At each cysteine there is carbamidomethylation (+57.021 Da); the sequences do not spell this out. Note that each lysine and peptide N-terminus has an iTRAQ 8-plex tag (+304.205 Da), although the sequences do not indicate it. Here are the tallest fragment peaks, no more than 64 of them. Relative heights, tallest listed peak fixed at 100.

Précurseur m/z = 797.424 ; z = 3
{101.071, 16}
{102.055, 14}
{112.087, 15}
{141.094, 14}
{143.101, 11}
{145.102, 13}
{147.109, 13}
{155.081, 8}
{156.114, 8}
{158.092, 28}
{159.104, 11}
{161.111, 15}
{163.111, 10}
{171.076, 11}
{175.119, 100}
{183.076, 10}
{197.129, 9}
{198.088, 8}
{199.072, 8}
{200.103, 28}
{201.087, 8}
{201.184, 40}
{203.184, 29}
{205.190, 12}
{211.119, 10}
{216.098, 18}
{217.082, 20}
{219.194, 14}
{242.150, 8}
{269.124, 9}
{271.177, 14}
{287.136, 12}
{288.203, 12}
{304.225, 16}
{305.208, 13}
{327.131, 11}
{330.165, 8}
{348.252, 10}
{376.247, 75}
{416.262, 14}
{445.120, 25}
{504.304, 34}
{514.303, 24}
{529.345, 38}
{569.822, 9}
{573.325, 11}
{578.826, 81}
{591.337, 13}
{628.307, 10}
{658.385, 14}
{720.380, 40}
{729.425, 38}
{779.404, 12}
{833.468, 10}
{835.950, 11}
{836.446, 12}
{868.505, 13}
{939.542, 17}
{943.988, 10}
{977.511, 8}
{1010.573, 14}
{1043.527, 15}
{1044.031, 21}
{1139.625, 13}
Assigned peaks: 175.119 [y1 +R], 288.203 [y2 +I], 416.262 [y3 +Q], 529.345 [y4 +I], 658.385 [y5 +E], 729.425 [y6 +A], 514.303 [y9^2+ +AAR], 578.826 [y10^2+ +E], 779.404 [y15^2+], 835.950 [y16^2+ +L], 943.988 [y18^2+ +SE], 376.247 [b1 +A], 504.304 [b2 +Q], 591.337 [b3 +S], 720.380 [b4 +E], 833.468 [b5 +L], 977.511 [b7 +SG], 158.092 [y1-NH3], 271.177 [y2-NH3], 868.505 [y7-NH3], 939.542 [y8-NH3], 1010.573 [y9-NH3], 1139.625 [y10-NH3], 569.822 [y10-H2O^2+], 573.325 [b3-H2O], 1043.527 [b18-NH3^2+], 348.252 [a1], 183.076 [int(EA-H2O)], 198.088 [int(QS-H2O)], 199.072 [int(SE-H2O)], 200.103 [int(GAA)], 201.087 [int(EA)], 216.098 [int(QS)], 217.082 [int(SE)], 242.150 [int(IQ)], 287.136 [int(SGAA)], 330.165 [int(SEL)], 101.071 [imm. Q], 102.055 [imm. E], 112.087 [imm. R-NH3], 305.208 [whole tag], 836.446 [y16^2+ iso1], 1044.031 [b18-NH3^2+ iso1]
Best candidate: AQSELSGAADEAARAEIQIR
Confidence: 0.99
Alternative assignments: none close
Chemical formula: C92[13C]7H168N31[15N]O36 | Cleavages seen: 14 of 19 | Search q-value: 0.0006 | Observed mass: 2389.250 Da | Order taken from the database: S6-G7, A8-D10, A12-R14

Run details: Material from Rattus rattus was analysed. Sample details: material: INS-1E insulinoma cells; strain: INS-1E. Protease for the digest: trypsin. The peptide ions were fragmented by HCD; the mass spectrometer was LTQ Orbitrap Velos.